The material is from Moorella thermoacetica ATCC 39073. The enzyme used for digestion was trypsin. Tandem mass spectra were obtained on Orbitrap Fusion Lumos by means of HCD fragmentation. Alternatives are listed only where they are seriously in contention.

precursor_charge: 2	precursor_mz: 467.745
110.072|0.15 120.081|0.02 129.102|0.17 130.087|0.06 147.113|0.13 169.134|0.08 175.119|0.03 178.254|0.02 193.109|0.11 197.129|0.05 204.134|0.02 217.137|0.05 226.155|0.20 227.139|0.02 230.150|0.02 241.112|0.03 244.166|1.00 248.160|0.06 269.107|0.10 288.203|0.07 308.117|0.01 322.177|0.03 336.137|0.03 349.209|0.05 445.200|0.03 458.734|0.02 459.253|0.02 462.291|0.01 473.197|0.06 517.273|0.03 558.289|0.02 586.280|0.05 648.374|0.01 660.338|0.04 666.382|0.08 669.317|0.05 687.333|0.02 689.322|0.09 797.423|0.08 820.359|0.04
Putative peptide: HMGFLTTK (prob. 0.99)
Mods: none | Monoisotopic mass: 933.4742 Da | Intensity explained: 40% | Cleavages seen: 6 of 7 | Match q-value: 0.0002 | Precursor neutral mass: 933.475 Da
Assignments: {"129.102": "y1-H2O", "110.072": "H immonium", "147.113": "y1", "269.107": "b2", "666.382": "y6", "797.423": "y7", "473.197": "b4", "130.087": "y1-NH3", "248.160": "y2", "349.209": "y3", "586.280": "b5", "669.317": "b6-H2O", "241.112": "a2", "336.137": "int. MGF", "445.200": "a4", "558.289": "a5", "230.150": "y2-H2O", "458.734": "precursor-H2O^2+", "687.333": "b6", "120.081": "F immonium", "308.117": "b3-H2O", "648.374": "y6-H2O", "462.291": "y4"}